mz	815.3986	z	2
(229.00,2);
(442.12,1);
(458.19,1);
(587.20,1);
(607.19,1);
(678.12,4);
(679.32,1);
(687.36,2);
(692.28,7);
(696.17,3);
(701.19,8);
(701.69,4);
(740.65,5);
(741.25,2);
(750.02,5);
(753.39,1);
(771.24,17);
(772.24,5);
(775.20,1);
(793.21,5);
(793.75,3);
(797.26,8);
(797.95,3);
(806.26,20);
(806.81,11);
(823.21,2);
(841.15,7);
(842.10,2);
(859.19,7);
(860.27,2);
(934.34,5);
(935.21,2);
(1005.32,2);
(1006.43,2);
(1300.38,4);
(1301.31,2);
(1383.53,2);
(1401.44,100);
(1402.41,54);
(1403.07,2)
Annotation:
  1401.44 b13
  1402.41 b13 isotope
  806.26 p-H2O 2+
  771.24 y7
  701.19 b13 2+
  859.19 b8
  841.15 b8-H2O
  772.24 y7 isotope
  934.34 y8
  1300.38 b12
  678.12 b7-H2O
  696.17 b7
  842.10 b8-H2O isotope
  1005.32 y9
  860.27 b8 isotope
  1301.31 b12 isotope
  229.00 y2
  935.21 y8 isotope
  1006.43 y9 isotope
  1383.53 b13-H2O
  458.19 y4
Candidate: TFTCTAAYPESKTPL
Reliability: firm
PTMs: none
Elemental formula: C73H112N16O24S
Precursor error: +4.3 ppm
Intensity explained: 79%
Cleavages seen: 6 of 14
Protein match: Immunoglobulin heavy constant alpha 1 (IGHA1, P01876)
Observed mass: 1628.783 Da
Termini: one end was not made by the enzyme
Stretches of unproven order: T1-A6, P9-S11, P14-L15

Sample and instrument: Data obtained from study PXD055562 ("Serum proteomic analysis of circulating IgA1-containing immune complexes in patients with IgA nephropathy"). The sample is from Homo sapiens. The sample: material: blood serum; extract: polymeric IgA1 fraction. The enzyme used for digestion was trypsin. Analysis was carried out on LTQ Orbitrap Velos. Expect fragment mass errors of up to 0.5 m/z.